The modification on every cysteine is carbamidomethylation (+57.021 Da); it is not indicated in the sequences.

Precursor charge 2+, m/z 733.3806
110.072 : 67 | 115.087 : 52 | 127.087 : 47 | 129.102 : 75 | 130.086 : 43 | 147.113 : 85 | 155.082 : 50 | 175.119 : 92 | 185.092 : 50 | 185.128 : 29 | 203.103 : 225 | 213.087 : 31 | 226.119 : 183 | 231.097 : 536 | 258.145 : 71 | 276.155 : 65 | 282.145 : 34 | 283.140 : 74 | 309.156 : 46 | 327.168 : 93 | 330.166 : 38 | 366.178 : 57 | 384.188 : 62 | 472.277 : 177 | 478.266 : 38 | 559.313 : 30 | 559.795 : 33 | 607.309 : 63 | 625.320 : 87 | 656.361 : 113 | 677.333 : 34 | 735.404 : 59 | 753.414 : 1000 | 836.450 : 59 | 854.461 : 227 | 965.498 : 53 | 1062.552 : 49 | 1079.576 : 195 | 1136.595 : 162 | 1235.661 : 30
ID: TEVGPQTPPSPVEK
Estimated confidence: secure, 99%
Close rivals: none found
Bond coverage: 10 of 13
Identified fragments:
127.087 internal GP-CO
129.102 y1-H2O+
130.086 y1-NH3+
147.113 y1+
155.082 internal GP
185.092 internal PS
203.103 a2+
213.087 b2-H2O+
226.119 internal PQ
231.097 b2+
258.145 y2-H2O+
276.155 y2+
282.145 internal PPS
283.140 internal GPQ
309.156 internal PQT-H2O
327.168 internal PQT
330.166 b3+
384.188 internal GPQT
472.277 y4+
478.266 internal PPSPV
559.313 y5+
559.795 y11-H2O++
607.309 internal PPSPVE
656.361 y6+
735.404 y7-H2O+
753.414 y7+
836.450 y8-H2O+
854.461 y8+
965.498 y9-NH3+
1062.552 y10-NH3+
1079.576 y10+
1136.595 y11+
1235.661 y12+

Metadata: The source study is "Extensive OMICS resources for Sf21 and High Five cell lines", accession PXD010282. Species listed for the study: Spodoptera frugiperda and Trichoplusia ni. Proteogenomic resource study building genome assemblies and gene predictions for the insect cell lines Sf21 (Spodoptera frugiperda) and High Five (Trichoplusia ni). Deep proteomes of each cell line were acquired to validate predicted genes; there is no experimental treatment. Sample conditions: strain: Sf21; material: cells; extract: tryptic peptides, high pH reversed-phase prefractionated; method: MaxQuant Andromeda peak list, HCD FTMS. enzyme=trypsin. Fragment peaks have been charge-reduced to 1+ wherever their charge could be determined.